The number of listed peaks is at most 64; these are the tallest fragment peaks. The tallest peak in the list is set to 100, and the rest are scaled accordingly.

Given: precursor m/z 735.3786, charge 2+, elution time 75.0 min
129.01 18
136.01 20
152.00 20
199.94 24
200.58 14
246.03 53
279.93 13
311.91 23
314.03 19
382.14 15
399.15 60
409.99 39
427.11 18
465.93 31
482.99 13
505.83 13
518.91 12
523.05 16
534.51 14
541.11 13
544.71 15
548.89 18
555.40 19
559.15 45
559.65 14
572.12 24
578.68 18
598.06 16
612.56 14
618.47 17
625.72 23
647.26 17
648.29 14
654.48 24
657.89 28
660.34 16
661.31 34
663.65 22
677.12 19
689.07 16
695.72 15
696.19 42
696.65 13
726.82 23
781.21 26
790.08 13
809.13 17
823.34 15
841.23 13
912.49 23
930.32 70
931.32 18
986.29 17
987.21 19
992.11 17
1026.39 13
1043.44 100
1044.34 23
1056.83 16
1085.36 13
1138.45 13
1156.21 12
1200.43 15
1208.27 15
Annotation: y5 = 559.15 | y6 +H = 696.19 | y8 +SF = 930.32 | y8²⁺ = 465.93 | y9 +I = 1043.44 | y10²⁺ +L = 578.68 | b2 +AG = 129.01 | b3 +A = 199.94 | b4 +N = 314.03 | b5 +L = 427.11 | y9-NH3 = 1026.39 | y10-H2O = 1138.45 | b5-NH3 = 409.99 | a5 = 399.15 | y8 13C = 931.32 | y9 13C = 1044.34
Call: AGANLISFHPEASR (confidence 0.70) or AGANIISFHPEASR (confidence 0.30)
Mass alone cannot separate the I and L versions.

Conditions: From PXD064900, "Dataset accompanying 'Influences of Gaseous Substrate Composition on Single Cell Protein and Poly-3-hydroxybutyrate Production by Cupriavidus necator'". Taxon: Cupriavidus necator H16. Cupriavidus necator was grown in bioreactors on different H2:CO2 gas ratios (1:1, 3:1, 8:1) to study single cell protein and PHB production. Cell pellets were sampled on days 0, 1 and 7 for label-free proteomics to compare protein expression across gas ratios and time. The sample: strain: H16 (ATCC 17699); material: cell pellet; medium: defined minimal medium DSM 55 modified. Protease for the digest: trypsin. The instrument was Orbitrap Fusion Lumos. The fragment scans are low resolution (about ±0.5 m/z).